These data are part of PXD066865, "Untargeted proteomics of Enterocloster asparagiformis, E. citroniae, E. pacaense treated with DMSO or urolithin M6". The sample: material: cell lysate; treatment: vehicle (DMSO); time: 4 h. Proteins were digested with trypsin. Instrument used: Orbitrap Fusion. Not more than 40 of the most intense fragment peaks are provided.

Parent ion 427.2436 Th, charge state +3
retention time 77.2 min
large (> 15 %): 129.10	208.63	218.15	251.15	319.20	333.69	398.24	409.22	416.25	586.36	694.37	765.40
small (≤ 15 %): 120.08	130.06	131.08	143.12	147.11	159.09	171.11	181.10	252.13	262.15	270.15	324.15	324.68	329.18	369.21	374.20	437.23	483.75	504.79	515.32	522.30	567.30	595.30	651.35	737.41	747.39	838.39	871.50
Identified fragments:
m/z 129.10: y1-18
m/z 131.08: a2
m/z 143.12: internal-VA-28
m/z 147.11: y1
m/z 159.09: W immonium
m/z 171.11: internal-VA
m/z 208.63: y4^2
m/z 218.15: y2
m/z 251.15: internal-IH
m/z 252.13: internal-PTA-18
m/z 270.15: internal-PTA
m/z 319.20: y3
m/z 324.15: internal-HW
m/z 374.20: b7-18^2
m/z 398.24: y4-18
m/z 409.22: b4
m/z 416.25: y4
m/z 437.23: internal-IHW
m/z 504.79: y9^2
m/z 515.32: y5
m/z 567.30: b11^2
m/z 586.36: y6
m/z 595.30: b5
m/z 694.37: b6
m/z 737.41: a7
m/z 747.39: b7-18
m/z 765.40: b7
m/z 871.50: y8
Rank 1: GTIHWVAVPTAK - 0.99
Theoretical neutral mass: 1278.7085 Da; Backbone bonds with an ion: 9 of 11; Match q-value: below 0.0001; Species: [Clostridium] asparagiforme; Order not fixed by the main ion series: G1-I3